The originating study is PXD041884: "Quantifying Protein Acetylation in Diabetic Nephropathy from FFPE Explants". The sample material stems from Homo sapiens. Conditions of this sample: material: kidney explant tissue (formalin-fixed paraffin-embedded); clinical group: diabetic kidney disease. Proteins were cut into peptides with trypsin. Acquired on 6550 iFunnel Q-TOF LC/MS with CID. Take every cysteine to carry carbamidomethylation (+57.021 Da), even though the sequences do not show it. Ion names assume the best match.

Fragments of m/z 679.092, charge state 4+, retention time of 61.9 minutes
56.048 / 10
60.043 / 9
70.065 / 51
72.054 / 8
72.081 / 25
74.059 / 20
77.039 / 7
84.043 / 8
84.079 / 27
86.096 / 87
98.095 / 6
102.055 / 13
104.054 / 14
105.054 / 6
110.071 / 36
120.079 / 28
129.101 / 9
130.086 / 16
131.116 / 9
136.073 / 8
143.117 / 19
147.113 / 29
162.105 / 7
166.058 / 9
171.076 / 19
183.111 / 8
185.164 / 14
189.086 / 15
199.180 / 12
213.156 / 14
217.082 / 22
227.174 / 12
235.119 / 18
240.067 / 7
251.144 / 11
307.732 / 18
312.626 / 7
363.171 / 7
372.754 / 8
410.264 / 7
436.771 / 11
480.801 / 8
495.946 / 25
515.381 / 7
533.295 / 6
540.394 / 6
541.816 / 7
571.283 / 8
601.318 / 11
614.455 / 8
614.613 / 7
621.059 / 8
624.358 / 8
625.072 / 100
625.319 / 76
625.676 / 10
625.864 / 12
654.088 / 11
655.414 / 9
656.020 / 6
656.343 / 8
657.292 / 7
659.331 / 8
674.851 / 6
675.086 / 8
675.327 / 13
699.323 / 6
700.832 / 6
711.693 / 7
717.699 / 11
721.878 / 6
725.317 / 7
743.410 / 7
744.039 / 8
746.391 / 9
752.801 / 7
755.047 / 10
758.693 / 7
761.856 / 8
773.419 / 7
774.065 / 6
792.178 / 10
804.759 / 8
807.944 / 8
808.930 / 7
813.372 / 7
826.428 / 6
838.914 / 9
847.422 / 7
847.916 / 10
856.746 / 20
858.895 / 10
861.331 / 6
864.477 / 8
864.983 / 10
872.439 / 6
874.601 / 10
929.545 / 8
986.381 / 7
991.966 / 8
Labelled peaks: 147.113: y1 +K, 74.059: y1(2+), 515.381: y4 +K[+14.0157]LI, 614.455: y5 +V, 307.732: y5(2+), 436.771: y7(2+) +EE, 624.358: y10(2+) +FLD, 743.410: y12(2+) +TH, 495.946: y12(3+), 807.944: y13(2+) +E, 864.477: y14(2+) +L, 625.676: y15(3+) +F, 755.047: y18(3+) +LCD, 625.072: y20(4+) +PH, 217.082: b2 +TD, 986.381: b8, 614.613: b15(3+), 129.101: y1-H2O, 130.086: y1-NH3, 541.816: y9-H2O(2+), 189.086: a2, 70.065: imm(P), 72.081: imm(V), 84.043: imm(E-H2O), 84.079: imm(K-NH3), 86.096: imm(L/I), 102.055: imm(E), 110.071: imm(H), 120.079: imm(F), 625.319: y20(4+) M+1, 864.983: y14(2+) M+1
Putative peptide: TDPHLCDFLETHFLDEEVK[+14.0157]LIK
Confidence in the match: very low
Precursor neutral mass: 2712.339 Da